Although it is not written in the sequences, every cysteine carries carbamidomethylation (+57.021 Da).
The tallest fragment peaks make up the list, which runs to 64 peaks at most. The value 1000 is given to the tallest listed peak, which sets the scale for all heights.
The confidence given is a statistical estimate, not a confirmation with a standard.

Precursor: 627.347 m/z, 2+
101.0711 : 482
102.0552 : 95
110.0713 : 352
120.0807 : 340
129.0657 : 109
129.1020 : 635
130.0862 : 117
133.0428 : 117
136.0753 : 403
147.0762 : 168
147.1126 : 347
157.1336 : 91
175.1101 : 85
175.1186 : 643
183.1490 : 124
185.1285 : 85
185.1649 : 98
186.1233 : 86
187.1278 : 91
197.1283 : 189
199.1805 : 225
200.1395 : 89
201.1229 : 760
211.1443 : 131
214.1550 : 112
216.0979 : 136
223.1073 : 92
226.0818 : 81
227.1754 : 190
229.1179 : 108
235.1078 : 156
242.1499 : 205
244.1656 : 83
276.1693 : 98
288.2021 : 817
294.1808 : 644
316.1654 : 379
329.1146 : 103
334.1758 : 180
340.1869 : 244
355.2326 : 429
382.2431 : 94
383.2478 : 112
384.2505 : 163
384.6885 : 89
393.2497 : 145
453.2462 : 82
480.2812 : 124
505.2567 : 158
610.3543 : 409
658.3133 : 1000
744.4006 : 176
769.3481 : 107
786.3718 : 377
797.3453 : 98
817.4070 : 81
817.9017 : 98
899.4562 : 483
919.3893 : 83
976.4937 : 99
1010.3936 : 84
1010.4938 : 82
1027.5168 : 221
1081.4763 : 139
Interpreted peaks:
175.12	y1 +R
658.31	y5
786.37	y6 +Q
899.46	y7 +I
1027.52	y8 +Q
227.18	b2 +LL
355.23	b3 +Q
769.35	y6-NH3
384.69	y6-H2O^2
1010.49	y8-NH3
505.26	y8-H2O^2
199.18	a2
101.07	Imm-Q
102.06	Imm-E
Rank 1: LLQIQPEQER
Assignment confidence: confident
Monoisotopic mass: 1252.6776 Da; Share of listed intensity explained: 32%; Backbone bonds with an ion: 5 of 9; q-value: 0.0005; Source protein: Uncharacterized protein LOC116299258 (LOC116299258, A0A6P8I6Z9); Observed mass: 1252.679 Da; Order not shown by the fragments: P6-E9

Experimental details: The analysed material came from Actinia fragacea. Experimental condition: material: nematocysts; extract: SDT buffer protein extract, trypsin digest. Digestion enzyme: trypsin. Instrument | Q Exactive HF.